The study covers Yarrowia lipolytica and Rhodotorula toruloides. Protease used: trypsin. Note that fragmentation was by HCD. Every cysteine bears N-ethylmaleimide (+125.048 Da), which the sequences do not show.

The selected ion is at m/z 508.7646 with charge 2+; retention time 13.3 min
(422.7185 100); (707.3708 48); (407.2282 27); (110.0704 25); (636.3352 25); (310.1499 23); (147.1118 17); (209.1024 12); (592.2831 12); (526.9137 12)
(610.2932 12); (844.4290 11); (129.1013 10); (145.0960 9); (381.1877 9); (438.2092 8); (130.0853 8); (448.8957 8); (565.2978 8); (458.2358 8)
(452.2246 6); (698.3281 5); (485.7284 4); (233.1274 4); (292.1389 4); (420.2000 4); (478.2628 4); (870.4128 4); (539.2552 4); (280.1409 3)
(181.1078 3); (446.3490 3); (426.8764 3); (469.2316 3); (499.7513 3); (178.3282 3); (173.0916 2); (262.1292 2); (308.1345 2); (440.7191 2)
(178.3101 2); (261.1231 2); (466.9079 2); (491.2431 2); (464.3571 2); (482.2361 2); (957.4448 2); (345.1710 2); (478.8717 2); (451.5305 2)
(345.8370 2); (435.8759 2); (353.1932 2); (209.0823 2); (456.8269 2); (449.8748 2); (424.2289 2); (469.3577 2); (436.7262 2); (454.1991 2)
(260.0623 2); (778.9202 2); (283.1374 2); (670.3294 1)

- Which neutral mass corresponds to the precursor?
  The neutral mass is 1015.515 Da, from (m/z − 1.00728) × 2.

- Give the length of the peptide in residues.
  Peptide length = 10 residues.

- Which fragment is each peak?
  y1 +K at 147.1118 | y3 +PY at 407.2282 | y4 +A at 478.2628 | y5 +S at 565.2978 | y6 +A at 636.3352 | y7 +A at 707.3708 | y8 +H at 844.4290 | y8^2 at 422.7185 | y9^2 +A at 458.2358 | b2 +TA at 173.0916 | b3 +H at 310.1499 | b4 +A at 381.1877 | b5 +A at 452.2246 | b6 +S at 539.2552 | b7 +A at 610.2932 | b9 +PY at 870.4128 | y1-H2O at 129.1013 | y1-NH3 at 130.0853 | b3-H2O at 292.1389 | b6-H2O^2 at 261.1231 | b7-H2O at 592.2831 | b8-H2O^2 at 345.1710 | a2 at 145.0960 | a4 at 353.1932 | a5 at 424.2289 | prec-H2O^2 at 499.7513 | int AH-CO at 181.1078 | int AH at 209.1024 | int AHA at 280.1409 | imm H at 110.0704

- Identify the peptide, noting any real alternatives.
  1. TAHAASAPYK 90%

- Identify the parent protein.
  uS12 prolyl 3,4-dihydroxylase (FGENESH: predicted gene_3.55, A0A0K3CA50, Rhodotorula toruloides), residues 785 to 794 (shared; other genes: 3).